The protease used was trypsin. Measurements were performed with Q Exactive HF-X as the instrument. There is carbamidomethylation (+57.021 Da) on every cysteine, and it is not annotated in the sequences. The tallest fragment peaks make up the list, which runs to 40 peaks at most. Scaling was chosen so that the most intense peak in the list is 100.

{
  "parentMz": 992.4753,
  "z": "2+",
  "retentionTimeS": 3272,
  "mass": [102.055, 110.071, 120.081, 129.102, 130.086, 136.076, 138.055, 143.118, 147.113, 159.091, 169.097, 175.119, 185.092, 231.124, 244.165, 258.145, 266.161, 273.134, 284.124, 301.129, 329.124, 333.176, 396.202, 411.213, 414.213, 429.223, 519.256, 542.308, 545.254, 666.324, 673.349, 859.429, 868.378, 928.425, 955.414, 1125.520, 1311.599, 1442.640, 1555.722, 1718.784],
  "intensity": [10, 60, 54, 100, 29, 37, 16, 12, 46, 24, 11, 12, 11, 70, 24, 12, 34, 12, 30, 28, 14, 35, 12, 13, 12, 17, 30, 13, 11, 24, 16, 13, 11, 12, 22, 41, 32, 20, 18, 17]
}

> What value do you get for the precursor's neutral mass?
By the relation M = (m/z − 1.00728) × 2, M is 1982.936 Da.

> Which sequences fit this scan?
KHYLMWGLSSDFWGEK
Match probability: 99%

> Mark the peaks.
129.102	y1-H2O
110.071	imm(H)
120.081	imm(F)
147.113	y1
1125.520	y10
136.076	imm(Y)
333.176	y3
266.161	b2
1311.599	y11
519.256	y4
130.086	y1-NH3
301.129	internal-HY
159.091	imm(W)
666.324	y5
955.414	y8
1442.640	y12
1555.722	y13
1718.784	y14
429.223	b3
673.349	b5
859.429	b6
542.308	b4
411.213	b3-H2O
258.145	y2-H2O
928.425	y15²⁺
273.134	internal-HY-CO
414.213	internal-HYL
868.378	y7
545.254	internal-HYLM
102.055	imm(E)

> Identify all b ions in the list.
b2, b3, b4, b5 and b6.

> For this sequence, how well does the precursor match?
Calculated m/z 992.4747 implies an error of +0.6 ppm.

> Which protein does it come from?
Complement C3 (C3, P01024, Homo sapiens), residues 1600 to 1615.